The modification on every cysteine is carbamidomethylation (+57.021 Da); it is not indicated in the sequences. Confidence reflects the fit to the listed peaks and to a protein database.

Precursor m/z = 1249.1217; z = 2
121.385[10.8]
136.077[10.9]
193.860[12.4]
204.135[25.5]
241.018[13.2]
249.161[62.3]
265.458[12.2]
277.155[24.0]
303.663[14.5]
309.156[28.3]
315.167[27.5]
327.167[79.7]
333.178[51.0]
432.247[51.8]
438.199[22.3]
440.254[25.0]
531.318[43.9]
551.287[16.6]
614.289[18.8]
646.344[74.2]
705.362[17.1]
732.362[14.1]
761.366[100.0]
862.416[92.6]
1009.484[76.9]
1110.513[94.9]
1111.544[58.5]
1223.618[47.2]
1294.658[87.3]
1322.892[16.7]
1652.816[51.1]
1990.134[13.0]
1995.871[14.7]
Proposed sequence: YIEPTQITQEALTFTN(deam)DVVEGK
Conf.: confident
Precursor mass error: +0.7 ppm; Explained intensity: 74%; Backbone bonds with an ion: 13 of 21; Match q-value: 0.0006; Order taken from the database: Y1-I2, E3-Q6, T8-E10, L12-T13, G21-K22
Assignments:
136.077  imm(Y)
204.135  y2+
249.161  a2+
277.155  b2+
309.156  internal-PTQ-H2O
315.167  y3-H2O+
327.167  internal-PTQ
333.178  y3+
432.247  y4+
440.254  internal-PTQI
531.318  y5+
646.344  y6+
732.362  b6+
761.366  y7+
862.416  y8+
1009.484  y9+
1223.618  y11+
1294.658  y12+
1652.816  y15+

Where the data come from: The study covers Spodoptera frugiperda and Trichoplusia ni. Experimental condition: strain: High Five; material: cells; extract: tryptic peptides, high pH reversed-phase prefractionated; method: MaxQuant Andromeda peak list, HCD FTMS. Enzyme: trypsin. The peak lists were processed by MaxQuant, which moves fragments of known charge to their 1+ m/z.